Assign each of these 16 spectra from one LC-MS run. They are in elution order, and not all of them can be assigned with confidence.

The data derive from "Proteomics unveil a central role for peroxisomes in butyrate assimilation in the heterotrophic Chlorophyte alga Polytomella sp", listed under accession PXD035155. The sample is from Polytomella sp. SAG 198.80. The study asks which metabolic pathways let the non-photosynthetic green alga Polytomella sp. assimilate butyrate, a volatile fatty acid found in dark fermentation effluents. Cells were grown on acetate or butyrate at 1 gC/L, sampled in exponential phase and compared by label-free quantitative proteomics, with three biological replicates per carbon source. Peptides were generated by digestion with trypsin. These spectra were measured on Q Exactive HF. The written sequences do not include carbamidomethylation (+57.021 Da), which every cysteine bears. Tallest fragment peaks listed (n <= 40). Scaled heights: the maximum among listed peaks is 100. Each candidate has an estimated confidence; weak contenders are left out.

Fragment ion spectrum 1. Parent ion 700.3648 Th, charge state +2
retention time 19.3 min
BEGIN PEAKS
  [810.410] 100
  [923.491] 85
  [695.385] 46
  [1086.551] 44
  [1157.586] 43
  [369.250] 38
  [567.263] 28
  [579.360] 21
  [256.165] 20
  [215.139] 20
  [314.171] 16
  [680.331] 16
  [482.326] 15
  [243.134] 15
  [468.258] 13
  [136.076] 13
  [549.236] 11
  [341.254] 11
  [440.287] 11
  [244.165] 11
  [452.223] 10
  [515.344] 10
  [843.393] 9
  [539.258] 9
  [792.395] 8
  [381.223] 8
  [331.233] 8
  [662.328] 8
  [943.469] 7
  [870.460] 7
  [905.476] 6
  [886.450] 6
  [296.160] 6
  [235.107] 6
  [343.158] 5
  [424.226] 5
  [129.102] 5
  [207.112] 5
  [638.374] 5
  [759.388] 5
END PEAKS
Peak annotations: 244.17 (y2) | 381.22 (y3) | 468.26 (y4) | 695.39 (y7) | 810.41 (y8) | 923.49 (y9) | 1086.55 (y10) | 1157.59 (y11) | 243.13 (b2) | 314.17 (b3) | 129.10 (y1-H2O) | 792.40 (y8-H2O) | 905.48 (y9-H2O) | 296.16 (b3-H2O) | 215.14 (a2) | 207.11 (internal AY-CO) | 235.11 (internal AY) | 343.16 (internal DGAV) | 136.08 (imm. Y)
Candidates:
1) ELAYLDGAVSHPK: high
Bonds covered: 8 of 12
Measured neutral mass: 1398.715 Da

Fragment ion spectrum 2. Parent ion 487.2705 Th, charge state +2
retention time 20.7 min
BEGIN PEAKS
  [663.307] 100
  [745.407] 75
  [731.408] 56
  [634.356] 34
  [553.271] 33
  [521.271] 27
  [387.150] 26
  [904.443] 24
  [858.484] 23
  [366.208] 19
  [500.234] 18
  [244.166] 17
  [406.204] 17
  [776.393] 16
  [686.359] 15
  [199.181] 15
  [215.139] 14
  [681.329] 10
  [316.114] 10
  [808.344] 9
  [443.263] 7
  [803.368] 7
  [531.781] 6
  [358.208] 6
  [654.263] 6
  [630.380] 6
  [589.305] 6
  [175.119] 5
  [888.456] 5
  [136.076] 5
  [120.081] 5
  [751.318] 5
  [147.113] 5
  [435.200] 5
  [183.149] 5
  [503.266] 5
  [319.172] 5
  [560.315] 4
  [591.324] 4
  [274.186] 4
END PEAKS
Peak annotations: 147.11 (y1) | 244.17 (y2) | 358.21 (y3) | 521.27 (y4) | 634.36 (y5) | 731.41 (y6) | 366.21 (y6^2) | 215.14 (a2) | 136.08 (imm. Y)
Candidates:
1) ELPLYNPK: high
Bonds covered: 6 of 7
Measured neutral mass: 972.526 Da
Looks chimeric with: YRDIDLQFSGSR (3+, m/z 486.24): 175.12 (y1) | 319.17 (y3) | 406.20 (y4) | 435.20 (b3) | 553.27 (y5) | 663.31 (b5) | 681.33 (y6) | 776.39 (b6)

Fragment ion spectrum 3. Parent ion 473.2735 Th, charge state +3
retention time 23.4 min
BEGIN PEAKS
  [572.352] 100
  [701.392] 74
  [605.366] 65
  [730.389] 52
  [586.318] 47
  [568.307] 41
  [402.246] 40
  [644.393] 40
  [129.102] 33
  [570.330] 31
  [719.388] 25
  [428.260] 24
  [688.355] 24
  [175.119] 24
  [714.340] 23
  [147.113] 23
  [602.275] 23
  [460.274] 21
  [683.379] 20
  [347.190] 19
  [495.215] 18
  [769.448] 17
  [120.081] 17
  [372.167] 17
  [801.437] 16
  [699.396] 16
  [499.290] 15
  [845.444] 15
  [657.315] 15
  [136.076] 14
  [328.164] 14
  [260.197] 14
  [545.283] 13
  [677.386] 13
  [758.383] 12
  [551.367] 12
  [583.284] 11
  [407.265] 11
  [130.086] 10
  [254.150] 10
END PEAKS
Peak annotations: 147.11 (y1) | 260.20 (y2) | 407.27 (y3) | 605.37 (y5) | 499.29 (b4) | 586.32 (b5) | 699.40 (b6) | 129.10 (y1-H2O) | 130.09 (y1-NH3) | 701.39 (y6-H2O) | 568.31 (b5-H2O) | 120.08 (imm. F)
Candidates:
1) KIEQSLNPTFLK: high
Bonds covered: 7 of 11
Measured neutral mass: 1416.799 Da

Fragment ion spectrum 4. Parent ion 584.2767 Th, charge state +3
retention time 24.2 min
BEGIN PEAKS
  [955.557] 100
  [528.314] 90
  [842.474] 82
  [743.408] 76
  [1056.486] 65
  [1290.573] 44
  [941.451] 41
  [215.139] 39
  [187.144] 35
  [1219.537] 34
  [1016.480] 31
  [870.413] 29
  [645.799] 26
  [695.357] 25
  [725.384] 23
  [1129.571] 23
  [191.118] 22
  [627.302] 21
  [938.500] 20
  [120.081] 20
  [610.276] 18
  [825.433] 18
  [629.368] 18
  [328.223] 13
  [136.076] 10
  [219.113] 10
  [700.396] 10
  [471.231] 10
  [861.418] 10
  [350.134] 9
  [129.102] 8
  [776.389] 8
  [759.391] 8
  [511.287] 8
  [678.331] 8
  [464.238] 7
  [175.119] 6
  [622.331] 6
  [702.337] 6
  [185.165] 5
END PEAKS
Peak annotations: 464.24 (y4) | 627.30 (y5) | 870.41 (y7) | 941.45 (y8) | 471.23 (y8^2) | 1056.49 (y9) | 1219.54 (y10) | 610.28 (y10^2) | 1290.57 (y11) | 645.80 (y11^2) | 702.34 (y12^2) | 219.11 (b2) | 129.10 (y1-H2O) | 191.12 (a2) | 350.13 (internal AYD) | 120.08 (imm. F) | 136.08 (imm. Y)
Candidates:
1) AFEIAYDAKDYETSK: high
Bonds covered: 9 of 14
Measured neutral mass: 1749.808 Da

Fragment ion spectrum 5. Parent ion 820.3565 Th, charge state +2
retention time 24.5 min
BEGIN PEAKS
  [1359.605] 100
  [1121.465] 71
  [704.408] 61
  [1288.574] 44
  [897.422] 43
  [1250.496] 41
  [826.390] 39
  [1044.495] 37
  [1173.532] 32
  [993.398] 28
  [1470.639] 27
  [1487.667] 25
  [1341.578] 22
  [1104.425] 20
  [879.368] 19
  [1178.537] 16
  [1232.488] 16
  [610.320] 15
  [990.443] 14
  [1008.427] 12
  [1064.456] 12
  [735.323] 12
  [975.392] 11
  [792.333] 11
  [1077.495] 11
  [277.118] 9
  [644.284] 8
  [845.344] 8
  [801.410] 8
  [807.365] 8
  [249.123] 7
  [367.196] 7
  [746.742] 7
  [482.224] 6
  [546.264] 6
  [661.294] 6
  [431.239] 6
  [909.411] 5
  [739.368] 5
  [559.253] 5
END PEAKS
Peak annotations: 431.24 (y3) | 546.26 (y4) | 661.29 (y5) | 792.33 (y6) | 879.37 (y7) | 993.40 (y8) | 1064.46 (y9) | 1121.47 (y10) | 1250.50 (y11) | 277.12 (b2) | 975.39 (y8-H2O) | 1104.43 (y10-NH3) | 1232.49 (y11-H2O) | 249.12 (a2)
Candidates:
1) EFLEGANSMDDHFK: high
Bonds covered: 10 of 13
Measured neutral mass: 1638.698 Da

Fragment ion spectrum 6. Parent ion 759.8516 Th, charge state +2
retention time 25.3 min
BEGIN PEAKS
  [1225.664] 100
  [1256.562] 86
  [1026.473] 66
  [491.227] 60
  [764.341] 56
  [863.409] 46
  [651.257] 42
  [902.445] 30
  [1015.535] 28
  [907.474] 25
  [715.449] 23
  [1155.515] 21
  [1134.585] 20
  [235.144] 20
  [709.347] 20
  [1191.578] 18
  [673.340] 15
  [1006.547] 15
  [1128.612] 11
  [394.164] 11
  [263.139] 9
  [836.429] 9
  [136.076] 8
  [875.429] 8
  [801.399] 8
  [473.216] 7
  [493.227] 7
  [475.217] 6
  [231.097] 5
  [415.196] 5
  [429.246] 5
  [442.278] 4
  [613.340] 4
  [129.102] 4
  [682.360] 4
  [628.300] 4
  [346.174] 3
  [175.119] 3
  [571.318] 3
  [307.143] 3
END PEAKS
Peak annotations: 307.14 (y2) | 491.23 (y4) | 651.26 (y5) | 764.34 (y6) | 863.41 (y7) | 1026.47 (y8) | 1155.52 (y9) | 1256.56 (y10) | 263.14 (b2) | 493.23 (b4) | 129.10 (y1-H2O) | 473.22 (y4-H2O) | 346.17 (b3-H2O) | 475.22 (b4-H2O) | 235.14 (a2) | 231.10 (internal TE) | 136.08 (imm. Y)
Candidates:
1) YVTEYVLCPSCK: high
Bonds covered: 8 of 11
Measured neutral mass: 1517.689 Da

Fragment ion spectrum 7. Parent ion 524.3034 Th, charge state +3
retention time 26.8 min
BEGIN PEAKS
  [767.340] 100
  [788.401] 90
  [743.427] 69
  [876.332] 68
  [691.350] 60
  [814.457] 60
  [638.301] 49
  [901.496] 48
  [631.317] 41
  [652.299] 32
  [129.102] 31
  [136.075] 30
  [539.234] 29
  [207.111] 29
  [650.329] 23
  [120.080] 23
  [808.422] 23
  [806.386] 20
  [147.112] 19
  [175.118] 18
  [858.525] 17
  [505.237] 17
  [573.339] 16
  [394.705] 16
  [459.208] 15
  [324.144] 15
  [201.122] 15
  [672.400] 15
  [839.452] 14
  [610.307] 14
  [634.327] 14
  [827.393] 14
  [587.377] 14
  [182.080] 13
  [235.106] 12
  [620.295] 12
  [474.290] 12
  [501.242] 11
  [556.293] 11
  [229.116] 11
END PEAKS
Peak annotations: 147.11 (y1) | 474.29 (y4) | 587.38 (y5) | 129.10 (y1-H2O) | 120.08 (b3-H2O^2) | 610.31 (b6-H2O)
Candidates:
1) KAGLEEKDLIDVIK: low
Measured neutral mass: 1569.888 Da

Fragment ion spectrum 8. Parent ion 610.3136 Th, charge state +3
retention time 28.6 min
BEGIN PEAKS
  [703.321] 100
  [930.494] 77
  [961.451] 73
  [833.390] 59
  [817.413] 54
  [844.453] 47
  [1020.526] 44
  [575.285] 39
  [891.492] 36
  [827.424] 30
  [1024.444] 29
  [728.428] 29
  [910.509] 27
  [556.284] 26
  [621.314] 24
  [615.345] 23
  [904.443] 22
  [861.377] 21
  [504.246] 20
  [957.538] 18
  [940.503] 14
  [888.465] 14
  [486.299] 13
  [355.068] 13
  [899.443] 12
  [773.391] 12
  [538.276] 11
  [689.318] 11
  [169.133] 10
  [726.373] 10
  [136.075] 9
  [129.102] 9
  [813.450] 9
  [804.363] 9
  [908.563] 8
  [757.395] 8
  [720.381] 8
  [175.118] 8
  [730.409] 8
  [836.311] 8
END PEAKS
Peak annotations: 175.12 (y1) | 575.29 (y6) | 817.41 (y8) | 930.49 (y9) | 556.28 (b5) | 703.32 (b6) | 899.44 (b8) | 538.28 (b5-H2O)
Candidates:
1) HFATVM(+15.99)PVLLEGAANSR: fairly high
Bonds covered: 6 of 16
Measured neutral mass: 1827.919 Da

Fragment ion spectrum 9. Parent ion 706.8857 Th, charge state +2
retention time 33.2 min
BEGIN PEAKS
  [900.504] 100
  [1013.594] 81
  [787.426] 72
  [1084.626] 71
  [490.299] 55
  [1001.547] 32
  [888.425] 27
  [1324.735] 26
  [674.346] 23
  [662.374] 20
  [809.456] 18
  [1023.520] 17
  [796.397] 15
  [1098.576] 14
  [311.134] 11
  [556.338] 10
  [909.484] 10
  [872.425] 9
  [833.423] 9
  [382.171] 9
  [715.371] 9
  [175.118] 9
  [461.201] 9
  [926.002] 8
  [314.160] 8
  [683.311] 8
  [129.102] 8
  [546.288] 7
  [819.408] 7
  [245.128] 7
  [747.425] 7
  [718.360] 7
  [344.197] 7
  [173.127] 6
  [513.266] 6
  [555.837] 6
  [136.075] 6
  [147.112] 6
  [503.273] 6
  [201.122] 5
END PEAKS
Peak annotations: 175.12 (y1) | 546.29 (y4) | 674.35 (y5) | 787.43 (y6) | 900.50 (y7) | 1013.59 (y8) | 1084.63 (y9) | 513.27 (b5) | 311.13 (b3-H2O) | 382.17 (b4-H2O)
Candidates:
1) EAQALILQEELR: high
Bonds covered: 7 of 11
Measured neutral mass: 1411.757 Da

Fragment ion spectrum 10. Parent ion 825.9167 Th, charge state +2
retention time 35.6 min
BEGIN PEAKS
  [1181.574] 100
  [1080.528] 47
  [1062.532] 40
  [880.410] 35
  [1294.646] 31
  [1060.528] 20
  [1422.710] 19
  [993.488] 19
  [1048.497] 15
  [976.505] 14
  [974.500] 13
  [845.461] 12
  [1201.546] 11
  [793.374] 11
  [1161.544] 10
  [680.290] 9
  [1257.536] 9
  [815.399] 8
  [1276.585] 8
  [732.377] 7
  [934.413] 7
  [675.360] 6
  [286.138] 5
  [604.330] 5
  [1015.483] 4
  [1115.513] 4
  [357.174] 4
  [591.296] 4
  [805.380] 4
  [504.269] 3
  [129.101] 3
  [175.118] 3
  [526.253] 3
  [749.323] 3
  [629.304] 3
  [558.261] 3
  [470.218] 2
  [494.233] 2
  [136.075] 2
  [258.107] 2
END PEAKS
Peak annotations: 175.12 (y1) | 494.23 (y4) | 680.29 (y6) | 793.37 (y7) | 880.41 (y8) | 993.49 (y9) | 1080.53 (y10) | 1181.57 (y11) | 591.30 (y11^2) | 1294.65 (y12) | 1422.71 (y14) | 286.14 (b3) | 357.17 (b4) | 1062.53 (y10-H2O) | 258.11 (internal EGA)
Candidates:
1) VEGAITSISLGEMTSR: high
Bonds covered: 11 of 15
Measured neutral mass: 1649.819 Da

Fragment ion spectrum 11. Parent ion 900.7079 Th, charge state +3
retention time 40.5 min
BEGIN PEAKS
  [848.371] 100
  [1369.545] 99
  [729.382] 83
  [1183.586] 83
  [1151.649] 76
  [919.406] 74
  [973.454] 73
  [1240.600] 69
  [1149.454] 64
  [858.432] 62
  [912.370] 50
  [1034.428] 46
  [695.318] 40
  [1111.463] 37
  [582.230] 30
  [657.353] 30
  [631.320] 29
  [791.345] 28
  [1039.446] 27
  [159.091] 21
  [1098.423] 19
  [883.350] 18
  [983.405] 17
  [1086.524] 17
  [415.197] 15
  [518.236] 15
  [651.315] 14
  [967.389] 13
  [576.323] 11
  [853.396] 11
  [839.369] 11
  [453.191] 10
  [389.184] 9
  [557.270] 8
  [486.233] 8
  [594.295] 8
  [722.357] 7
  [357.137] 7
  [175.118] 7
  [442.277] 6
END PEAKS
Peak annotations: 175.12 (y1) | 453.19 (y3) | 582.23 (y4) | 695.32 (y5) | 912.37 (y7) | 983.41 (y8) | 1098.42 (y9) | 415.20 (b3) | 486.23 (b4) | 557.27 (b5) | 518.24 (y4-CH4SO) | 631.32 (y5-CH4SO) | 791.35 (y6-CH4SO) | 848.37 (y7-CH4SO) | 919.41 (y8-CH4SO) | 1034.43 (y9-CH4SO) | 1149.45 (y10-CH4SO) | 1369.55 (y12-CH4SO) | 159.09 (imm. W)
Candidates:
1) LDWAANLSHQMGYDDAGCIEMM(+15.99)R: low
2) LDWAANLSHQMGYDDAGCIEM(+15.99)MR: low
The peaks do not settle the modification site.
Measured neutral mass: 2699.102 Da

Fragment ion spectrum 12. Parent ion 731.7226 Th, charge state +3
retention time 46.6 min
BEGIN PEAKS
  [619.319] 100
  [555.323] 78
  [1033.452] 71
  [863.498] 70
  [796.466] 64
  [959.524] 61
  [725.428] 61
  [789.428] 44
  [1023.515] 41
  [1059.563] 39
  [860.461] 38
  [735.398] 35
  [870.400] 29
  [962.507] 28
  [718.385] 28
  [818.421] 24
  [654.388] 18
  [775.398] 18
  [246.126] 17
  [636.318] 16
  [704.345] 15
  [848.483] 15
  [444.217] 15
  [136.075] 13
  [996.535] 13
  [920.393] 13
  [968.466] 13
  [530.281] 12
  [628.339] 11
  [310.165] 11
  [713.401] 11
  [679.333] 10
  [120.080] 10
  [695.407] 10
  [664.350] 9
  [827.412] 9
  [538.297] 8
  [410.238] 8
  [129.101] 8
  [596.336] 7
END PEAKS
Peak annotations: 619.32 (y5) | 310.17 (y5^2) | 718.39 (y6) | 789.43 (y7) | 860.46 (y8) | 1023.52 (y9) | 713.40 (b7) | 555.32 (y5-CH4SO) | 654.39 (y6-CH4SO) | 725.43 (y7-CH4SO) | 796.47 (y8-CH4SO) | 959.52 (y9-CH4SO) | 410.24 (b4-H2O) | 695.41 (b7-H2O) | 136.08 (imm. Y)
Candidates:
1) IVNTLATLSEQYAAVPM(+15.99)LSR: fairly high
Bonds covered: 6 of 19
Measured neutral mass: 2192.146 Da

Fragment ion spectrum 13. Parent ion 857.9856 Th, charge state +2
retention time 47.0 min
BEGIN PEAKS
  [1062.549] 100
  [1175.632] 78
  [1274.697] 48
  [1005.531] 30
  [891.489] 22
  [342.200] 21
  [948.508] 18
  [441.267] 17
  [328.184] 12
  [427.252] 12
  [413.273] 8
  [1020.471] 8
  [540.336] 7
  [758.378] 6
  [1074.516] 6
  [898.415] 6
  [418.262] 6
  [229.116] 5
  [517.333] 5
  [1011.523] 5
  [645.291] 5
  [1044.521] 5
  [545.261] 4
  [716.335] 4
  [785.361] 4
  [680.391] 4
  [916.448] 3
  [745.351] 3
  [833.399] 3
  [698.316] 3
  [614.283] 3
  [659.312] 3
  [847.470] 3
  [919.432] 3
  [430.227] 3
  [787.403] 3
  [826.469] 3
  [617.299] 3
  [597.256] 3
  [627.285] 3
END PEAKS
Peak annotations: 418.26 (y4) | 517.33 (y5) | 680.39 (y6) | 891.49 (y9) | 948.51 (y10) | 1005.53 (y11) | 1062.55 (y12) | 1175.63 (y13) | 1274.70 (y14) | 229.12 (b2) | 342.20 (b3) | 441.27 (b4) | 540.34 (b5) | 413.27 (a4) | 328.18 (internal DLV) | 427.25 (internal DLVV)
Candidates:
1) IDLVVIGGGPGGYVASIK: high
Bonds covered: 11 of 17
Measured neutral mass: 1713.957 Da

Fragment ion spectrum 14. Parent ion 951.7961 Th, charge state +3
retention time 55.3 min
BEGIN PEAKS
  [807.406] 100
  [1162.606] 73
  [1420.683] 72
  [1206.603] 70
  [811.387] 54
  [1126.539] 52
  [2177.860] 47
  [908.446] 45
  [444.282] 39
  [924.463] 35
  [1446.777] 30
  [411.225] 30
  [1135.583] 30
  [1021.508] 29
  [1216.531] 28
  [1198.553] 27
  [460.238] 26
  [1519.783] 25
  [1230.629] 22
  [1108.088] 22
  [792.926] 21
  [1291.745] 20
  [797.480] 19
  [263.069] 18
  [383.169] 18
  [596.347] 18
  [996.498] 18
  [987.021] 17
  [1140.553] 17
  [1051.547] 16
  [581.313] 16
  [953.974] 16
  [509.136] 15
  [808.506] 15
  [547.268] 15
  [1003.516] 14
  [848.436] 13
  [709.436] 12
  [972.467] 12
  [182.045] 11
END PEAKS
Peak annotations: 444.28 (y4) | 411.23 (y7^2) | 1162.61 (y10) | 1446.78 (y13) | 1230.63 (y22^2) | 263.07 (b2) | 509.14 (b4)
Candidates:
1) DM(+15.99)MDMLEFAGLHGVKPMIETFPLSK: fairly high
2) DMM(+15.99)DMLEFAGLHGVKPMIETFPLSK: very low
The peaks do not settle the modification site.
Bonds covered: 7 of 24
Measured neutral mass: 2852.366 Da

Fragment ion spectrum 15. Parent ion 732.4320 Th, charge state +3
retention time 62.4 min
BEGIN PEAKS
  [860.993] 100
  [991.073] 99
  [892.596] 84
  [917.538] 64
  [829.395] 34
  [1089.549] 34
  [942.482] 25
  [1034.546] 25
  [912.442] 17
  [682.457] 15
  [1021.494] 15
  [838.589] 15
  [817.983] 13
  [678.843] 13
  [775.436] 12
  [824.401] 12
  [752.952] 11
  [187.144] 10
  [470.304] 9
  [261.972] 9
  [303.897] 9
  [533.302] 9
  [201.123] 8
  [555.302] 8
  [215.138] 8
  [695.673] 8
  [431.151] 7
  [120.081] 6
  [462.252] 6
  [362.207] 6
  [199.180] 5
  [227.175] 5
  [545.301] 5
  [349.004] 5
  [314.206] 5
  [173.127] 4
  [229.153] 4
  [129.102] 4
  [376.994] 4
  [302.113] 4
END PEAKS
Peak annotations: 470.30 (y4) | 682.46 (y6) | 892.60 (y8) | 752.95 (y13^2) | 860.99 (y15^2) | 917.54 (y16^2) | 991.07 (y17^2) | 215.14 (b2) | 362.21 (b3) | 187.14 (a2) | 173.13 (internal IS-CO) | 199.18 (internal IL-CO) | 201.12 (internal IS) | 227.18 (internal IL) | 120.08 (imm. F)
Candidates:
1) TLFISELDRLDPILVPVVR: fairly high
Bonds covered: 7 of 18
Measured neutral mass: 2194.274 Da

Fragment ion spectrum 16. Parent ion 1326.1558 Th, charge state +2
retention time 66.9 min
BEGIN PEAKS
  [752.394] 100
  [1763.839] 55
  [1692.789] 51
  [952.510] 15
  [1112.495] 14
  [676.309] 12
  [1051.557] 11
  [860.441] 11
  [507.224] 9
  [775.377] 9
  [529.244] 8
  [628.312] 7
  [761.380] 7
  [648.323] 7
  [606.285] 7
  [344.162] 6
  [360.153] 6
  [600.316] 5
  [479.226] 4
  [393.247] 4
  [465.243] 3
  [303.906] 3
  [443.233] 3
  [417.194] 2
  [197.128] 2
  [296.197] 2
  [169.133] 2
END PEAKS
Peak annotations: 393.25 (y3) | 752.39 (y6) | 952.51 (y8) | 1692.79 (y15) | 1763.84 (y16) | 197.13 (b2) | 296.20 (b3) | 443.23 (b4) | 628.31 (b7) | 775.38 (b8) | 169.13 (a2) | 600.32 (a7) | 344.16 (internal PVM(+15.99)) | 360.15 (internal PFD) | 507.22 (internal PFDF) | 529.24 (internal PVM(+15.99)GGA) | 606.29 (internal PFDFV)
Candidates:
1) VPVM(+15.99)GGAFIAGFFASACSLPFDFVK: fairly high
Bonds covered: 10 of 24
Measured neutral mass: 2650.297 Da